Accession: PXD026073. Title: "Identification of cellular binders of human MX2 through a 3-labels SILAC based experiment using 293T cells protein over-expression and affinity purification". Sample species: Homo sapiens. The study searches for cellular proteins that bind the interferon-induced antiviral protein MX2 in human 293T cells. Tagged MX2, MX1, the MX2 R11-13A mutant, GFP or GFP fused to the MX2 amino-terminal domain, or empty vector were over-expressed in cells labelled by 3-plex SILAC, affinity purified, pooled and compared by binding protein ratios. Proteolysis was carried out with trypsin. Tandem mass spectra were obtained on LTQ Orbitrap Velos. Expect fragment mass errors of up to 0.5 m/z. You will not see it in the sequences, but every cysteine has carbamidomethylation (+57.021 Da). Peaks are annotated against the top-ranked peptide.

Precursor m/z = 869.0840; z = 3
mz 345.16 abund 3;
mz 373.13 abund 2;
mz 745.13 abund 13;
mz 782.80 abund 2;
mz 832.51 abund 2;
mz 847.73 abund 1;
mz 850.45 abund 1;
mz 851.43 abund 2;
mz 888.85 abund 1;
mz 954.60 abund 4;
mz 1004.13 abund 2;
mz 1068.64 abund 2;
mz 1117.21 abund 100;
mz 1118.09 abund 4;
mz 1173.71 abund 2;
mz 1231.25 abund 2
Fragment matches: {"y15++": 954.60, "y18++ +PEV": 1117.21, "y18+++": 745.13, "y19+++ +I": 782.80, "y20++ +D": 1231.25, "b4": 373.13, "a4": 345.16}
Putative peptide: GSDIPEVMLDFIDWLTHQEFGR
ID confidence: 0.90
Mods: none
Elemental formula: C118H173N29O36S
Theoretical neutral mass: 2604.2319 Da
Mass error: -0.7 ppm
Intensity explained: 89%
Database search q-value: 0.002
Source protein: Midasin (MDN1, Q9NU22)
Residues: 1575-1596
Taxon: Homo sapiens
Measured neutral mass: 2604.230 Da